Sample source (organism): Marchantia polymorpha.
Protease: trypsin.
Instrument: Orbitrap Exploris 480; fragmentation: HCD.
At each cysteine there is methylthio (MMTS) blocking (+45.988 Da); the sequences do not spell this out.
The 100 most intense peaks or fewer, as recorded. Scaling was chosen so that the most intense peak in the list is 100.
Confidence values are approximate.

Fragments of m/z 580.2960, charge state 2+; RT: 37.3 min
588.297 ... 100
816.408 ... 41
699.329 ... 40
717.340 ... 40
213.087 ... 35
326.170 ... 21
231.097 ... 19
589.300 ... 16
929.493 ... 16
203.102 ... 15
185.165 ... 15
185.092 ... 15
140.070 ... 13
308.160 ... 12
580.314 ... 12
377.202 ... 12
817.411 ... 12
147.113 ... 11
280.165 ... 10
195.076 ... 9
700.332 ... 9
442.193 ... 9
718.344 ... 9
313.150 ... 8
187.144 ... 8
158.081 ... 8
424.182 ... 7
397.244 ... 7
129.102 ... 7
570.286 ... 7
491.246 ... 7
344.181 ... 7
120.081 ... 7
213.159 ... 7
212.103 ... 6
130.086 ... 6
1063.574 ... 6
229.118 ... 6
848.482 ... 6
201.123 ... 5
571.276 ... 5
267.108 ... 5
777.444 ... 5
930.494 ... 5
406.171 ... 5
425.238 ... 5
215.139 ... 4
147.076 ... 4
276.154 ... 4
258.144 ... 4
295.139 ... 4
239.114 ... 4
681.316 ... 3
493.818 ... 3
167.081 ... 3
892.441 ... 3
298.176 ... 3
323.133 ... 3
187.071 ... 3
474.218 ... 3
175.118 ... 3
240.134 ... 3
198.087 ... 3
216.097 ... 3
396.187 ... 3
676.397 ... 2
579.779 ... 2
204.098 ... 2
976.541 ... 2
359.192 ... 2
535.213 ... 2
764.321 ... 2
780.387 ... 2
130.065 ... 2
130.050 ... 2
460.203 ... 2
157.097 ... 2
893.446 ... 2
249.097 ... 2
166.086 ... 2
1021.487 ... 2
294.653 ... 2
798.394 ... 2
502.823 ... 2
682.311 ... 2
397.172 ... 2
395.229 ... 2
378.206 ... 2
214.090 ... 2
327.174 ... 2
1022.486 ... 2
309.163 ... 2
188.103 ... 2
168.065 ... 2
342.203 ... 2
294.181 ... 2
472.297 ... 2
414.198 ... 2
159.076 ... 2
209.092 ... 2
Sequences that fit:
1. ETLVEPNTEK (prob. 0.99)
Formula: C49H82N12O20 | Calculated monoisotopic mass: 1158.5768 Da | Mass error: +0.5 ppm | Bond coverage: 8 of 9 | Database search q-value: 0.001
Fragment matches: 129.102 is y1-H2O, 130.086 is y1-NH3, 147.113 is y1, 185.165 is LV-CO internal, 187.144 is TL-CO internal, 188.103 is NT-CO internal, 198.087 is NT-H2O internal, 201.123 is VE-CO internal, 203.102 is a2, 212.103 is PN internal, 213.087 is b2-H2O, 213.159 is LV internal, 214.090 is b2-H2O isotope, 215.139 is TL internal, 216.097 is NT internal, 229.118 is VE internal, 231.097 is b2, 258.144 is y2-H2O, 276.154 is y2, 294.653 is y5^2, 295.139 is PNT-H2O internal, 313.150 is PNT internal, 326.170 is b3-H2O, 327.174 is b3-H2O isotope, 342.203 is LVE internal, 344.181 is b3, 359.192 is y3-H2O, 377.202 is y3, 378.206 is y3 isotope, 425.238 is b4-H2O, 442.193 is EPNT internal, 474.218 is y4-NH3, 491.246 is y4, 570.286 is y5-H2O, 571.276 is y5-NH3, 588.297 is y5, 589.300 is y5 isotope, 699.329 is y6-H2O, 700.332 is y6-H2O isotope, 717.340 is y6, 718.344 is y6 isotope, 798.394 is y7-H2O, 816.408 is y7, 817.411 is y7 isotope, 929.493 is y8, 930.494 is y8 isotope